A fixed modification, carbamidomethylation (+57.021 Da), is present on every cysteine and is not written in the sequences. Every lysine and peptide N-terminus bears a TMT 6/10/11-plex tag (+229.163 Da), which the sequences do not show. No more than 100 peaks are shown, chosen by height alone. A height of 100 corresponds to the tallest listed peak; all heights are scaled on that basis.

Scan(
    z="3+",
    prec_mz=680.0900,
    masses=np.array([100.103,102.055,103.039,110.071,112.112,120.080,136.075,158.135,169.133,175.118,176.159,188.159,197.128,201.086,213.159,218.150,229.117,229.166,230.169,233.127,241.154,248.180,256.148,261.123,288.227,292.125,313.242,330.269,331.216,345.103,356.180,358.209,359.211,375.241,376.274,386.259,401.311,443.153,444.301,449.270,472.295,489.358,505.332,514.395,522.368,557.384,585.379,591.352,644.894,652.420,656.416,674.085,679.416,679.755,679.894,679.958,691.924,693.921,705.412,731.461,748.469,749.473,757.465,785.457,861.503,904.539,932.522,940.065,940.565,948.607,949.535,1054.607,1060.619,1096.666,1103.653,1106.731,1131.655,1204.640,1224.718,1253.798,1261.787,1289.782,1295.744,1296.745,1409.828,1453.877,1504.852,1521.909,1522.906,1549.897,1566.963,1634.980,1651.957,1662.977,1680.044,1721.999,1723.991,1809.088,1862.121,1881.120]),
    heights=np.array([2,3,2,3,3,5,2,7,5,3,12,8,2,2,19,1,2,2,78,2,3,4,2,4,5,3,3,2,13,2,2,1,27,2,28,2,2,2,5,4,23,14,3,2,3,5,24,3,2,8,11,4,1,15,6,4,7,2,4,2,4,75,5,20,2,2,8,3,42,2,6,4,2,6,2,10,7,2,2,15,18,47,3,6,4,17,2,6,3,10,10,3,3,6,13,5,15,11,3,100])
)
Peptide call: ELLAEFKPYIK (prob. 99%)
Modifications: only the fixed ones
Explained intensity: 59%
Taxon: Nematostella vectensis
Peak annotations:
  376.274 y1
  489.358 y2
  652.420 y3
  749.473 y4
  375.241 y4²⁺
  1106.731 y5
  1253.798 y6
  691.924 y7²⁺
  1453.877 y8
  1566.963 y9
  1680.044 y10
  359.211 b1
  472.295 b2
  585.379 b3
  656.416 b4
  785.457 b5
  932.522 b6
  1289.782 b7
  693.921 b8²⁺
  1549.897 b9
  1662.977 b10
  731.461 y4-H2O
  331.216 a1
  444.301 a2
  557.384 a3
  757.465 a5
  1261.787 a7
  1521.909 a9
  1634.980 a10
  674.085 p-H2O³⁺
  201.086 internal AE
  233.127 internal PY-CO
  261.123 internal PY
  505.332 internal FK
  705.412 internal AEFK
  102.055 E immonium
  120.080 F immonium
  136.075 Y immonium
  230.169 intact tag
  1522.906 a9 13C

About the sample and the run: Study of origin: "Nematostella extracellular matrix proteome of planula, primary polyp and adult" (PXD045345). Sample source (organism): Nematostella vectensis. Conditions of this sample: material: decellularized mesoglea (extracellular matrix). Digestion enzyme: trypsin. The measurements were made on Q Exactive.